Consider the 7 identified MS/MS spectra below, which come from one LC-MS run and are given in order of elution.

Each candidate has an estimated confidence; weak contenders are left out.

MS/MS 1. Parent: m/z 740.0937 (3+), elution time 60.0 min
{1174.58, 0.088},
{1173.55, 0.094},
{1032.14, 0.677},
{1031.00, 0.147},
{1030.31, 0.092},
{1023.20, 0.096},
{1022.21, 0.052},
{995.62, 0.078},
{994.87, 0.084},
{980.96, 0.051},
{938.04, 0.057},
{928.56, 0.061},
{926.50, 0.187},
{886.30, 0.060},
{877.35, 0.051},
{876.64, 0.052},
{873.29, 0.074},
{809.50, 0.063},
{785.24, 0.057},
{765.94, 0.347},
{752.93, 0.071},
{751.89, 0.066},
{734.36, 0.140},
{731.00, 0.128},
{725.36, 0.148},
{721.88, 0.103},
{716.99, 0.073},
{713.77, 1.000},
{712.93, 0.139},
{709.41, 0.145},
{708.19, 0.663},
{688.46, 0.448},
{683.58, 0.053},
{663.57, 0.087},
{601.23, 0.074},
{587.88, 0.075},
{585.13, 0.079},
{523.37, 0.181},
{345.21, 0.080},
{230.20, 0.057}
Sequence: (tmt)-DQQIATSAEK(tmt)PNTK(tmt) (firm, 99%)
PTMs: a TMT 6/10/11-plex tag on the N-terminus, a TMT 6/10/11-plex tag on K10 and a TMT 6/10/11-plex tag on K14; Calculated monoisotopic mass: 2217.2573 Da; Precursor error: +0.9 ppm; Matched intensity: 24%
Peak assignments:
688.46  y4
752.93  y10++
809.50  y11++
345.21  b1
601.23  b3
886.30  b6
1173.55  b9
765.94  b10++
928.56  y13-H2O++
734.36  precursor-H2O+++
1174.58  b9 isotope

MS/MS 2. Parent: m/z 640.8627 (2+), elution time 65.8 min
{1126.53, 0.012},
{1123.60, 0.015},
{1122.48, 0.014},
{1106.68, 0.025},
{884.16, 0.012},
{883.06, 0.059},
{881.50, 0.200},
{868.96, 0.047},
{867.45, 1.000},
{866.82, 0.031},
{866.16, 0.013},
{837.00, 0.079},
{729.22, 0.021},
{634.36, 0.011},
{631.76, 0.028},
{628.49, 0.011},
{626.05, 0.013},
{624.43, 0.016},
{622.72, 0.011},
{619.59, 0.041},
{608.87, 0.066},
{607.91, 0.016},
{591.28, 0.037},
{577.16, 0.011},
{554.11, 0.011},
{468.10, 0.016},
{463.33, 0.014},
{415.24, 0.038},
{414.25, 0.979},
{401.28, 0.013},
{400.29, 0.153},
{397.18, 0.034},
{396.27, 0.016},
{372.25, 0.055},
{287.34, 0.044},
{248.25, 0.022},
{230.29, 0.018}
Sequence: (tmt)-GLPGPTDPAAR (firm, 99%)
PTMs: a TMT 6/10/11-plex tag on the N-terminus; Calculated monoisotopic mass: 1279.7087 Da; Precursor error: +1.6 ppm; Matched intensity: 80%; From protein: Phosphoenolpyruvate synthase (PAPYR_7372, A0ABQ8UFK7); Protein's organism: Paratrimastix pyriformis
Peak assignments:
414.25  y4
881.50  y9
287.34  b1
400.29  b2
867.45  b7
1106.68  b10
397.18  y4-NH3
372.25  a2
631.76  precursor-H2O++
401.28  b2 isotope
415.24  y4 isotope

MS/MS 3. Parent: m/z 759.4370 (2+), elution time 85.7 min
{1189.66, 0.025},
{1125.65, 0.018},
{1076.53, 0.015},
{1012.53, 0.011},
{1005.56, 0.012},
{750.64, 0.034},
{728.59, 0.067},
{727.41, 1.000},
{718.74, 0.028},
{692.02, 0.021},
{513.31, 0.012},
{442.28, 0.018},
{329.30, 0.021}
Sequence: (tmt)-VLANTQM(ox)NLLR (good, 90%)
PTMs: a TMT 6/10/11-plex tag on the N-terminus and oxidation on M7; Calculated monoisotopic mass: 1516.8598 Da; Precursor error: -0.3 ppm; Matched intensity: 11%; From protein: 60S ribosomal protein L3 (PAPYR_9099, A0ABQ8UBZ4); Protein's organism: Paratrimastix pyriformis
Peak assignments:
1005.56  y8
1076.53  y9
1189.66  y10
329.30  b1
442.28  b2
513.31  b3
750.64  precursor-H2O++

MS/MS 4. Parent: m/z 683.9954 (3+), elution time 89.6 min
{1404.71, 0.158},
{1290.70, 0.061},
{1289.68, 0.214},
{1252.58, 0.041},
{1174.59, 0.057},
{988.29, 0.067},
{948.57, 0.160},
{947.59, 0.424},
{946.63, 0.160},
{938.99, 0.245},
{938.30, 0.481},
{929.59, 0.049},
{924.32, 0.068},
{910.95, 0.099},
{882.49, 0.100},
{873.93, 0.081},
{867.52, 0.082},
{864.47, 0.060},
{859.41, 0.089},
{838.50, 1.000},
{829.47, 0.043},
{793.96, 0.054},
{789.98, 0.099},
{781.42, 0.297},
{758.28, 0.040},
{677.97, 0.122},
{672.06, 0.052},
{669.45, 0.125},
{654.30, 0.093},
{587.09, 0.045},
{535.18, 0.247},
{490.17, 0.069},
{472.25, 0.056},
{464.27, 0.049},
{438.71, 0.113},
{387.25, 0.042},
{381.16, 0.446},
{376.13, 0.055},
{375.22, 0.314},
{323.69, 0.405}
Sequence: (tmt)-SFAFVTYEDDRDAER (firm, 99%)
PTMs: a TMT 6/10/11-plex tag on the N-terminus; Calculated monoisotopic mass: 2048.9642 Da; Precursor error: +0.1 ppm; Matched intensity: 74%; From protein: Cyclin fold protein (PAPYR_2924, A0ABQ8URJ7); Protein's organism: Paratrimastix pyriformis
Peak assignments:
375.22  y3
490.17  y4
323.69  y5++
381.16  y6++
438.71  y7++
758.28  y12++
793.96  y13++
867.52  y14++
464.27  b2
535.18  b3
781.42  b5
882.49  b6
1174.59  b8
1289.68  b9
1404.71  b10
838.50  b12++
873.93  b13++
938.30  b14++
472.25  y4-H2O
1252.58  y10-NH3
864.47  b6-H2O
829.47  b12-H2O++
929.59  b14-H2O++
654.30  a4
677.97  precursor-H2O+++
376.13  y3 isotope
1290.70  b9 isotope

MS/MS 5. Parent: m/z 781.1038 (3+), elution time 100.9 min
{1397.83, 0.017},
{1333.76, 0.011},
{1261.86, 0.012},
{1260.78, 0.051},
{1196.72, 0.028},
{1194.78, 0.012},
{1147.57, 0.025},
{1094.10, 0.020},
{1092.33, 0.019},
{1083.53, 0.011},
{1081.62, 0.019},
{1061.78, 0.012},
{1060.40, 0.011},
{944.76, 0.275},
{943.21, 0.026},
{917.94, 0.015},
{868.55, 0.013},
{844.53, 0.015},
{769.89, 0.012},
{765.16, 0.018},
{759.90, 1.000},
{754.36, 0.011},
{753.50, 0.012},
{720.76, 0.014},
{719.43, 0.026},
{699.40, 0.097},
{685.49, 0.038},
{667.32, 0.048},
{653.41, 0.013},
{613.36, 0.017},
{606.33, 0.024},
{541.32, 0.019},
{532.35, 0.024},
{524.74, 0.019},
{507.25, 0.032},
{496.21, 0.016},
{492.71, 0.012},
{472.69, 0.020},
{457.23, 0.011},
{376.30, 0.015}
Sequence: (tmt)-AGVGVC(cam)AM(ox)GVLHPQLVMK(tmt) (firm, 99%)
PTMs: a TMT 6/10/11-plex tag on the N-terminus, carbamidomethylation on C6, oxidation on M8 and a TMT 6/10/11-plex tag on K18; Calculated monoisotopic mass: 2340.2886 Da; Precursor error: +0.4 ppm; Matched intensity: 27%; From protein: V-type proton ATPase proteolipid subunit (PAPYR_8582, A0ABQ8UAF8); Protein's organism: Paratrimastix pyriformis
Peak assignments:
507.25  y2
606.33  y3
719.43  y4
944.76  y6
943.21  y15++
1147.57  b10
1260.78  b11
699.40  b12++
1261.86  b11 isotope

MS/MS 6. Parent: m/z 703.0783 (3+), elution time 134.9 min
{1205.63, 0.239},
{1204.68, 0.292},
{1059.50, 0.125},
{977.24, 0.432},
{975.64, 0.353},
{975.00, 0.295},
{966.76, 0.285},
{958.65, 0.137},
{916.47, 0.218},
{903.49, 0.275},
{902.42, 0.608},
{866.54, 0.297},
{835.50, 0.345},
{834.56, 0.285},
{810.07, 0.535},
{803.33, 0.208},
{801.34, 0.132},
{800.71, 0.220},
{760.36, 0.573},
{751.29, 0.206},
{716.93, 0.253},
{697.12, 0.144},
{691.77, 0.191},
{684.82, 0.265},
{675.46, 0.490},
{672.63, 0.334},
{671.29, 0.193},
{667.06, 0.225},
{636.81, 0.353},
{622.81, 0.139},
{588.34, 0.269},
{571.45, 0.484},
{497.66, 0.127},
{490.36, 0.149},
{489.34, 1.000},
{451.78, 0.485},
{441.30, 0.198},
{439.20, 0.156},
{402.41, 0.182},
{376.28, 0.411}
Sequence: (tmt)-GVRPLELFMC(cam)SVIK(tmt) (firm, 99%)
PTMs: a TMT 6/10/11-plex tag on the N-terminus, carbamidomethylation on C10 and a TMT 6/10/11-plex tag on K14; Calculated monoisotopic mass: 2106.2099 Da; Precursor error: +1.5 ppm; Matched intensity: 46%; From protein: GTP-binding protein SAR1B (PAPYR_4898, A0ABQ8ULI3); Protein's organism: Paratrimastix pyriformis
Peak assignments:
376.28  y1
489.34  y2
588.34  y3
675.46  y4
835.50  y5
441.30  b6++
497.66  b7++
571.45  b8++
636.81  b9++
716.93  b10++
760.36  b11++
810.07  b12++
866.54  b13++
697.12  precursor-H2O+++
490.36  y2 isotope

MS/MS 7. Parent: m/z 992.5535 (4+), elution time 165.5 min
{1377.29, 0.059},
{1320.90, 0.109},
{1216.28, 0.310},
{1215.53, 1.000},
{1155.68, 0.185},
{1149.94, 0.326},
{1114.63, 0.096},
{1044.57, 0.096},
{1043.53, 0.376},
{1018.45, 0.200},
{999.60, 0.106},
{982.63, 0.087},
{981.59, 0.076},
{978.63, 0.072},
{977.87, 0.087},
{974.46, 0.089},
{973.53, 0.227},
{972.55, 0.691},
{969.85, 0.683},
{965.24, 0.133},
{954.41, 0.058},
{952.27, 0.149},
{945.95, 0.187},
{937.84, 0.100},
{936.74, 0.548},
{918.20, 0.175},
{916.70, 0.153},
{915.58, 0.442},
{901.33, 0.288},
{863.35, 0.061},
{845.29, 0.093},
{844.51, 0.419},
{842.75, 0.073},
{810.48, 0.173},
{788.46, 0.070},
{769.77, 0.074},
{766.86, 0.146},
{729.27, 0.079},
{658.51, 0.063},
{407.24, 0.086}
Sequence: (tmt)-QAERPAPPSANLLILATPDIMPILTAAGPTNVDLTR (good, 90%)
PTMs: a TMT 6/10/11-plex tag on the N-terminus; Calculated monoisotopic mass: 3966.1815 Da; Precursor error: +0.9 ppm; Matched intensity: 57%; From protein: DNA2/NAM7 helicase helicase domain-containing protein (PAPYR_4794, A0ABQ8UPK2); Protein's organism: Paratrimastix pyriformis
Peak assignments:
915.58  y8
972.55  y9
1043.53  y10
1114.63  y11
769.77  y15++
844.51  b14++
901.33  b15++
936.74  b16++
1149.94  b20++
954.41  y9-H2O
1215.53  y12 or b21++
916.70  y8 isotope
973.53  y9 isotope
1044.57  y10 isotope

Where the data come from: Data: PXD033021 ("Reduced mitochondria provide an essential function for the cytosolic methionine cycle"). Source organism: Paratrimastix pyriformis. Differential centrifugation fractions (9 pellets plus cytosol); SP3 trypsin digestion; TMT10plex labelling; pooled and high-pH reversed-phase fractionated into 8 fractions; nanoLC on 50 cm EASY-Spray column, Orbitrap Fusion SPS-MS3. The sample: material: cells; tmt channels: differential centrifugation subcellular fractions (LOPIT). Protease for the digest: trypsin. Note that the data were acquired on Orbitrap Fusion with CID fragmentation. Fragment tolerance: 0.5 m/z.